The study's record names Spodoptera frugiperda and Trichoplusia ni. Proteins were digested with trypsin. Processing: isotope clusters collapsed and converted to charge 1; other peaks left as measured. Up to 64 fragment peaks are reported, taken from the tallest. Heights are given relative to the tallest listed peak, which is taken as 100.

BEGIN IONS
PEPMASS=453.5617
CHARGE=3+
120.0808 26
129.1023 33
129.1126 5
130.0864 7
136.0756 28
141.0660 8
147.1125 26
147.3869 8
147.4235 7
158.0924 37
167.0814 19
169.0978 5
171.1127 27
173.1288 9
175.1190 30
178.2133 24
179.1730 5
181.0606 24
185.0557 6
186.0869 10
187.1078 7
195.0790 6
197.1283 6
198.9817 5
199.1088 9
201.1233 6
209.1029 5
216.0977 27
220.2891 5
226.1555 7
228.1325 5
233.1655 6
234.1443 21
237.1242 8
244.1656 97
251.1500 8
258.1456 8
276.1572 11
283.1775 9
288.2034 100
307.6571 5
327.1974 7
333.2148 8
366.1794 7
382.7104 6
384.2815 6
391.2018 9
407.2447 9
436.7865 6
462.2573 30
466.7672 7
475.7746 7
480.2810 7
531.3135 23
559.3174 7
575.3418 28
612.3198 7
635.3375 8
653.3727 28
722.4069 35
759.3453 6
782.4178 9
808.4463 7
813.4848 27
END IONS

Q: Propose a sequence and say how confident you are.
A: SQPTYEHLDIR (98%)

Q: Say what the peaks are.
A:
175.1190 → y1
288.2034 → y2
653.3727 → y5
782.4178 → y6
216.0977 → b2
158.0924 → y1-NH3
382.7104 → y6-H2O^2+
366.1794 → int. HLD
129.1126 → immonium R
136.0756 → immonium Y

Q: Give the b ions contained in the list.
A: b2.

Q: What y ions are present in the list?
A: y1, y2, y5 and y6.

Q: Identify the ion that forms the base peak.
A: Ion: y2. m/z: 288.2034. Corresponds to the last 2 residues (IR), charge 1+.